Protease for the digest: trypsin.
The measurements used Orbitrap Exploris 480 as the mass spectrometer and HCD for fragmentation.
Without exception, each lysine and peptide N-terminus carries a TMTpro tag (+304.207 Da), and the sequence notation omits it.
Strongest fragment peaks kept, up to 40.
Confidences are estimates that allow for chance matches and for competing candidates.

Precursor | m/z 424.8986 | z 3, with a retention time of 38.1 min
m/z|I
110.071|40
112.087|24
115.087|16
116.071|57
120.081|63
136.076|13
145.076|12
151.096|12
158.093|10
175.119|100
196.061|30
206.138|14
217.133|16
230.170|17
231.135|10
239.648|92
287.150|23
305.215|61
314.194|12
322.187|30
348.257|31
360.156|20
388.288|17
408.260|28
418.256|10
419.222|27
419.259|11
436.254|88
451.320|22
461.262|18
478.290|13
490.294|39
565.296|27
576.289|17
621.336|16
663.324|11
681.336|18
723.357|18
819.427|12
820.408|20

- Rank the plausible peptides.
    MPFDFRR 90%

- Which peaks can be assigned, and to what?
  175.119 [y1+], 239.648 [y3++], 436.254 [b1+], 120.081 [F immonium], 305.215 [tag ion], 408.260 [a1+], 419.222 [y6++], 112.087 [R-NH3 immonium], 820.408 [y6-NH3+], 360.156 [PFD internal], 461.262 [y3-NH3+], 723.357 [y5-NH3+], 576.289 [y4-NH3+], 478.290 [y3+], 819.427 [y6-H2O+], 314.194 [y2-NH3+], 663.324 [PFDFR internal], 231.135 [y3-NH3++], 158.093 [y1-NH3+]

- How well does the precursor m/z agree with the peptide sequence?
  Calculation gives m/z 424.8996, hence an error of -2.3 ppm.